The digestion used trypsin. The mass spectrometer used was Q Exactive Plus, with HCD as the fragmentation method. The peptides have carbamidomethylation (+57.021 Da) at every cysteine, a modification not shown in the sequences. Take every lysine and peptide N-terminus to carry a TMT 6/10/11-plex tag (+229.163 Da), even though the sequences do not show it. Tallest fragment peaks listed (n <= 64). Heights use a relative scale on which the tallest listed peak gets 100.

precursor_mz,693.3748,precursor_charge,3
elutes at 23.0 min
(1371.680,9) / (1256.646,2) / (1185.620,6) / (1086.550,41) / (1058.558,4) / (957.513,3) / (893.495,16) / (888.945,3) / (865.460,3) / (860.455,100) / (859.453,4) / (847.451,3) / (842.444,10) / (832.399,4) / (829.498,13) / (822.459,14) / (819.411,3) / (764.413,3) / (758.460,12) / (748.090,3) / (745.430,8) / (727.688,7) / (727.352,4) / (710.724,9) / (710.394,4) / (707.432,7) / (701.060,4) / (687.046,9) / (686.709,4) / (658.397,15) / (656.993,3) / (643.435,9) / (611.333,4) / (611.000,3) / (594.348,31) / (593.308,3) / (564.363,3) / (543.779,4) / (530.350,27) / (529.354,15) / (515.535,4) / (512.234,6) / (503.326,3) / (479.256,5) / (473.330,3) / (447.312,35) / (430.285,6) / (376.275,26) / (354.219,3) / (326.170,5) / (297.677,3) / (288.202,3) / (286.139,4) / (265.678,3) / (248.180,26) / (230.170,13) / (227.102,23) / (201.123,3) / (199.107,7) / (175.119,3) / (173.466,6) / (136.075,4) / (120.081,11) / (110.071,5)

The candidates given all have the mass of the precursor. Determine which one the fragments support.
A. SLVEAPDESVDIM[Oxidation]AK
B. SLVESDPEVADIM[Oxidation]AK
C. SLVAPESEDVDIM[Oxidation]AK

Pick B, SLVESDPEVADIM[Oxidation]AK. Matched fragment ions of the b and y series: 12 for A, 18 for B and 11 for C.

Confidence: 0.99
Matched peaks:
  376.28 y1 +K
  447.31 y2 +A
  594.35 y3 +M[Oxidation]
  297.68 y3^2
  707.43 y4 +I
  354.22 y4^2
  822.46 y5 +D
  893.50 y6 +A
  430.29 b2 +SL
  529.35 b3 +V
  658.40 b4 +E
  745.43 b5 +S
  860.46 b6 +D
  957.51 b7 +P
  1086.55 b8 +E
  1185.62 b9 +V
  1256.65 b10 +A
  1371.68 b11 +D
  530.35 y3-CH4SO
  265.68 y3-CH4SO^2
  643.44 y4-CH4SO
  758.46 y5-CH4SO
  829.50 y6-CH4SO
  842.44 b6-H2O
  1058.56 a8
  199.11 internal-PE-CO
  227.10 internal-PE
  286.14 internal-VAD
  326.17 internal-PEV
  512.23 internal-PEVAD
  230.17 intact tag